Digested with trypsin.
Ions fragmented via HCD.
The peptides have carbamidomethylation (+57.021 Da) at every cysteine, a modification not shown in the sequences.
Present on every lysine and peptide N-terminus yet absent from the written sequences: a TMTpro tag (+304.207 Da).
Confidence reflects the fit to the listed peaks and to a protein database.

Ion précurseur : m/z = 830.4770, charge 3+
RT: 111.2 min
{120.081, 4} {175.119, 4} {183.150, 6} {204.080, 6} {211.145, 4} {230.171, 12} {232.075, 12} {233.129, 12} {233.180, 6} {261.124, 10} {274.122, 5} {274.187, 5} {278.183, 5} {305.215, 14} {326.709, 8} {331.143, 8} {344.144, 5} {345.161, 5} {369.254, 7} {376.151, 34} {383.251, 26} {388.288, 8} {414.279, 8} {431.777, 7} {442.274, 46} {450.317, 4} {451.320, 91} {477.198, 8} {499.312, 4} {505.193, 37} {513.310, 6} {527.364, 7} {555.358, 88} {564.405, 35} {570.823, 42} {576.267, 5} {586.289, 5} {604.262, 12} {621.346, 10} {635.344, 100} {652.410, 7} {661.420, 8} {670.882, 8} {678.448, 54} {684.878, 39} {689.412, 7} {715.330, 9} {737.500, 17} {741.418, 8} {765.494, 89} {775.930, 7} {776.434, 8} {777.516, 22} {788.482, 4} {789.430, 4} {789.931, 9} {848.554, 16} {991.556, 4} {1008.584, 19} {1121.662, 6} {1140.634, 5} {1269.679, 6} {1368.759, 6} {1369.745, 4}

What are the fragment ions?
- 451.320: y1
- 564.405: y2
- 678.448: y3
- 777.516: y4
- 848.554: y5
- 1008.584: y6
- 1121.662: y7
- 442.274: b1
- 555.358: b2
- 278.183: b2++
- 652.410: b3
- 326.709: b3++
- 765.494: b4
- 383.251: b4++
- 431.777: b5++
- 513.310: b6++
- 1140.634: b7
- 570.823: b7++
- 1269.679: b8
- 635.344: b8++
- 1368.759: b9
- 684.878: b9++
- 741.418: b10++
- 661.420: y3-NH3
- 991.556: y6-NH3
- 414.279: a1
- 527.364: a2
- 737.500: a4
- 183.150: internal-LP-CO
- 204.080: internal-CA-CO
- 211.145: internal-LP
- 232.075: internal-CA
- 233.129: internal-PY-CO
- 261.124: internal-PY
- 274.122: internal-IC
- 331.143: internal-CAV
- 344.144: internal-DEV
- 345.161: internal-ICA
- 376.151: internal-PYD
- 505.193: internal-PYDE
- 586.289: internal-PLPYD
- 604.262: internal-PYDEV
- 715.330: internal-PLPYDE
- 305.215: whole tag

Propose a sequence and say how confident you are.
HLPLPYDEVICAVNLK
Match confidence: very high, 99%
Competing matches: none in contention

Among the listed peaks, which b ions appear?
b1, b2, b3, b4, b5, b6, b7, b8, b9 and b10.